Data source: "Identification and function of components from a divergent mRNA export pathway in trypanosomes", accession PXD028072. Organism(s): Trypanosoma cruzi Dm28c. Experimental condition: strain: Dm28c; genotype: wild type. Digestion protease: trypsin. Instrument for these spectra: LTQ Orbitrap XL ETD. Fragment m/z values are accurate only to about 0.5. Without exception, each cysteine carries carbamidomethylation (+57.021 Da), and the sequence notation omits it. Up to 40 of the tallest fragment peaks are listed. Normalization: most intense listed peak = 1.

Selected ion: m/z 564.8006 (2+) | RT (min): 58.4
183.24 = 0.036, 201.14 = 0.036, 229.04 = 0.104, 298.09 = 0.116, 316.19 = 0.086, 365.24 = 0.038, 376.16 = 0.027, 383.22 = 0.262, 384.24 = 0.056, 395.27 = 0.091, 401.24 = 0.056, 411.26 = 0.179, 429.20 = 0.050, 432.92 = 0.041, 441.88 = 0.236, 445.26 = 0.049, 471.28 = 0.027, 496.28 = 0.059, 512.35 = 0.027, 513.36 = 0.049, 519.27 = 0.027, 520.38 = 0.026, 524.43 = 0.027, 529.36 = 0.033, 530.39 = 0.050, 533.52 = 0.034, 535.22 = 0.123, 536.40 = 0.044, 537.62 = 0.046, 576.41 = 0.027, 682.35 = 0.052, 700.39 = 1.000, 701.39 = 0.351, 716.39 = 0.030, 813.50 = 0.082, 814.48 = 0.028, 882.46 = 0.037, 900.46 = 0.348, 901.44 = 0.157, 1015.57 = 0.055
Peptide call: LDSIFGTFTK
Estimated confidence: confident, 99%
Other candidates: n/a
Modified residues: none
Chemical formula: C53H81N11O16
Theoretical neutral mass: 1127.5863 Da
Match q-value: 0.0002
Protein match: 60S ribosomal protein L4 (TCDM_04279, V5BH60)
Residues: 317-326
Protein's organism: Trypanosoma cruzi
Precursor neutral mass: 1127.587 Da
Fragment annotation: y3 395.27, y4 496.28, y6 700.39, y7 813.50, y8 900.46, y9 1015.57, b2 229.04, b3 316.19, b4 429.20, b5 576.41, y5-H2O 535.22, y6-H2O 682.35, y8-H2O 882.46, y8-H2O++ 441.88, b3-H2O 298.09, b4-H2O 411.26, b7-H2O 716.39, a2 201.14, a4 401.24, y5-H2O 13C 536.40, y6 13C 701.39, y7 13C 814.48, y8 13C 901.44